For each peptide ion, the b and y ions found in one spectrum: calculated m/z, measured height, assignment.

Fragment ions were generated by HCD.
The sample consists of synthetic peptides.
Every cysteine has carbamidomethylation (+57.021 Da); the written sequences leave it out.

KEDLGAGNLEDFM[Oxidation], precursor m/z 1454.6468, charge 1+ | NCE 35
166.053;355 y1 / 258.145;193 b2 / 313.122;453 y2 / 373.172;270 b3 / 428.149;165 y3
486.256;277 b4 / 543.277;231 b5 / 557.191;118 y4 / 614.314;915 b6 / 670.275;95 y5
671.336;486 b7 / 785.379;784 b8 / 841.340;84 y7 / 898.463;762 b9 / 912.377;77 y8
969.398;139 y9 / 1027.505;644 b10 / 1082.482;84 y10 / 1142.532;1000 b11 / 1289.601;288 b12

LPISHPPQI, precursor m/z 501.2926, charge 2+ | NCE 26
132.102;40 y1 / 211.144;121 b2 / 260.160;14 y2 / 324.228;20 b3 / 357.213;31 y3
396.224;16 y7 2+ / 411.260;9 b4 / 435.745;169 b8 2+ / 444.751;1000 y8 2+ / 454.266;344 y4
548.319;76 b5 / 591.325;17 y5 / 645.372;11 b6 / 678.357;116 y6 / 742.425;8 b7
791.441;226 y7 / 870.483;46 b8 / 888.494;167 y8

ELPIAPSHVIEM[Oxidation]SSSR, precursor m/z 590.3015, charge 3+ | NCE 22
243.134;171 b2 / 340.187;10 b3 / 462.726;9 y8 2+ / 472.764;6 b9 2+ / 524.308;21 b5
531.256;9 y9 2+ / 583.250;26 y5 / 623.298;527 y11 2+ / 658.817;415 y12 2+ / 712.293;48 y6
715.359;123 y13 2+ / 763.885;1000 y14 2+ / 825.377;40 y7 / 1245.589;5 y11

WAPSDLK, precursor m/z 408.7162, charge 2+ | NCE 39
147.113;971 y1 / 258.124;94 b2 / 260.197;1000 y2 / 280.158;53 y5 2+ / 375.224;232 y3
462.256;432 y4 / 559.309;599 y5 / 630.346;159 y6

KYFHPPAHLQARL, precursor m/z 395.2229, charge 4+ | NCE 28
132.102;10 y1 / 225.120;5 b5 3+ / 244.153;10 y4 2+ / 288.203;10 y2 / 288.650;71 b4 2+
300.695;77 y5 2+ / 302.515;10 y8 3+ / 326.836;13 b8 3+ / 334.866;739 y9 3+ / 359.240;151 y3
364.531;9 b9 3+ / 369.224;109 y6 2+ / 380.553;162 y10 3+ / 404.743;30 y7 2+ / 407.217;8 b10 3+
421.221;31 b7 2+ / 429.575;51 y11 3+ / 439.234;39 b3 / 453.269;491 y8 2+ / 483.930;297 y12 3+
487.299;273 y4 / 489.751;71 b8 2+ / 501.796;1000 y9 2+ / 546.293;9 b9 2+ / 570.325;58 y10 2+
576.293;149 b4 / 600.383;102 y5 / 737.442;24 y6 / 808.479;25 y7 / 841.436;14 b7
905.532;27 y8 / 1002.584;5 y9